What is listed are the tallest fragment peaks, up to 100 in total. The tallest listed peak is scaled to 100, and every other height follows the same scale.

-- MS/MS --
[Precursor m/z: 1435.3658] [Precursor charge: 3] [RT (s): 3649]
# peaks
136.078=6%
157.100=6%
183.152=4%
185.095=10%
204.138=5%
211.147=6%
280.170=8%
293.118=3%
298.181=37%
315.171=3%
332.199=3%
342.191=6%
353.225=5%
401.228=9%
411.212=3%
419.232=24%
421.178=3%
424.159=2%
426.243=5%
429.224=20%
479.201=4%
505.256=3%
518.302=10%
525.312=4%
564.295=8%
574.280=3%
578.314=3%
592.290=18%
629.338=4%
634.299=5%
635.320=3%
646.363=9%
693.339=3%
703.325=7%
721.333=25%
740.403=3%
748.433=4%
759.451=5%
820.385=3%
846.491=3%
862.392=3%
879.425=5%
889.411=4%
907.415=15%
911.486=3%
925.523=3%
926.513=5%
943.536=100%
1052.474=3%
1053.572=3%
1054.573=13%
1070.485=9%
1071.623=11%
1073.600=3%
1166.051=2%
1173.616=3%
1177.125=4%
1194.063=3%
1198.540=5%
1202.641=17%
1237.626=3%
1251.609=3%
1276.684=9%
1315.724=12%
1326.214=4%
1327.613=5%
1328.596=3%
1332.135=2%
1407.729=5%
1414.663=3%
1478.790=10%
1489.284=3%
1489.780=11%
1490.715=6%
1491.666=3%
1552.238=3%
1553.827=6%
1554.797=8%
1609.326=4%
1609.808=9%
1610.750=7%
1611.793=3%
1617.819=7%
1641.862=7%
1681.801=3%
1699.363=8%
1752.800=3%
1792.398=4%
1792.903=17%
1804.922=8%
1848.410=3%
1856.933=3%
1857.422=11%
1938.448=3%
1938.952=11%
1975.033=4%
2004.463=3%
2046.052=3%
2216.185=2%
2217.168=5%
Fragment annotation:
mz,ion
136.078,imm Y
157.100,a2
183.152,internal-PL-CO
185.095,b2
204.138,y2
211.147,internal-PL
280.170,b3-H2O
293.118,internal-YE
298.181,b3
315.171,y3-NH3
332.199,y3
342.191,internal-PLM
401.228,a4
411.212,b4-H2O
419.232,y4
421.178,internal-YQE
424.159,internal-MYE
426.243,internal-QPSL
429.224,b4
479.201,internal-YEW
505.256,internal-PLMY
518.302,y5
525.312,internal-PSLQV
564.295,a5
574.280,b5-H2O
592.290,b5
629.338,y6-NH3
634.299,internal-PLMYE
646.363,y6
693.339,a6
703.325,b6-H2O
721.333,b6
759.451,y7
820.385,internal-PLMYEW
846.491,y8
879.425,a7
889.411,b7-H2O
907.415,b7
925.523,y9-H2O
926.513,y9-NH3
943.536,y9
1052.474,b8-H2O
1054.573,y10-NH3
1070.485,b8
1177.125,y21²⁺
1194.063,b21²⁺
1198.540,b9
1202.641,y11
1276.684,y24²⁺
1315.724,y12
1326.214,y25²⁺
1332.135,b23²⁺
1407.729,y26²⁺
1478.790,y13
1489.284,y27²⁺
1609.326,y29-NH3²⁺
1617.819,y29²⁺
1641.862,y14
1699.363,y30²⁺
1752.800,b13
1792.398,y31²⁺
1792.903,y31²⁺ isotope
1804.922,y15
1848.410,y32-NH3²⁺
1856.933,y32²⁺
1857.422,y32²⁺ isotope
1938.448,y33²⁺
1938.952,y33²⁺ isotope
1975.033,y17
2046.052,y18
2216.185,y20
What it could be:
1) SPLMYEWYQEYYVGAAHGLAGIYYYLMQPSLQVSQGK (99%)
Modified residues: none
Formula: C202H287N45O56S2
Calculated monoisotopic mass: 4303.0435 Da
Precursor mass error: +7.5 ppm
Cleavages seen: 30 of 36
Organism: Homo sapiens
Measured neutral mass: 4303.076 Da
Stretches of unproven order: S1-P2, G14-A16, G18-L19, M27-Q28, G36-K37

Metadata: The sample derives from Homo sapiens. Protein cleavage by trypsin. Method used for fragmentation: HCD.